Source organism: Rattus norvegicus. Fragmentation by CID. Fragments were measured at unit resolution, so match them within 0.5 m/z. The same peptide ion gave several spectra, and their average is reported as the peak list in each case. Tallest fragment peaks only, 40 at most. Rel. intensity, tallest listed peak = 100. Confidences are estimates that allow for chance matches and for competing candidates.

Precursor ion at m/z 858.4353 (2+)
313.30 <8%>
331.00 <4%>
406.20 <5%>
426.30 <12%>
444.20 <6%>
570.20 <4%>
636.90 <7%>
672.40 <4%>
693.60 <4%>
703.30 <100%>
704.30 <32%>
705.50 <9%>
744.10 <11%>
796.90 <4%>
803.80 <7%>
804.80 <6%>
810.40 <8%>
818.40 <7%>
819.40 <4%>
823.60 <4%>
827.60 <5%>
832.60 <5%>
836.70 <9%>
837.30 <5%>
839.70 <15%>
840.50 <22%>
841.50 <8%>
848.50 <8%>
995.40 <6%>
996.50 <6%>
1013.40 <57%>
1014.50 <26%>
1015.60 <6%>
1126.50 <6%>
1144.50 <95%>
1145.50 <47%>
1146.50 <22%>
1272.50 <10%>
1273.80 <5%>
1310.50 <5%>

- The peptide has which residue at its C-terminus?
  Lysine (K)

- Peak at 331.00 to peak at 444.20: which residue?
  They sit 113.20 apart, and that matches leucine or isoleucine (L/I) (residue mass 113.08).

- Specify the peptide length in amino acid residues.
  A total of 15 residues.

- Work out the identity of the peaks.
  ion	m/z
y3	406.20
y6	703.30
y7	818.40
y10	1144.50
y11	1272.50
y11++	636.90
y13++	744.10
b3	331.00
b4	444.20
b9	1013.40
b12	1310.50
y10-H2O	1126.50
b4-H2O	426.30
b9-H2O	995.40
b9-NH3	996.50
y6 M+1	704.30
y7 M+1	819.40
b9 M+1	1014.50
y10 M+1	1145.50

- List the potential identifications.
  TQTLKPTQDPAEC[Carbamidomethyl]VK
How sure: secure
Not ruled out: n/a

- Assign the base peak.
  m/z 703.30 is due to y6, that is, the last 6 residues (PAECVK), charge 1+.

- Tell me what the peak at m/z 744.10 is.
  The ion y13++ gives the peak at m/z 744.10; it corresponds to the last 13 residues (TLKPTQDPAECVK), charge 2+.

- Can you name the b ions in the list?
  b3, b4, b9 and b12.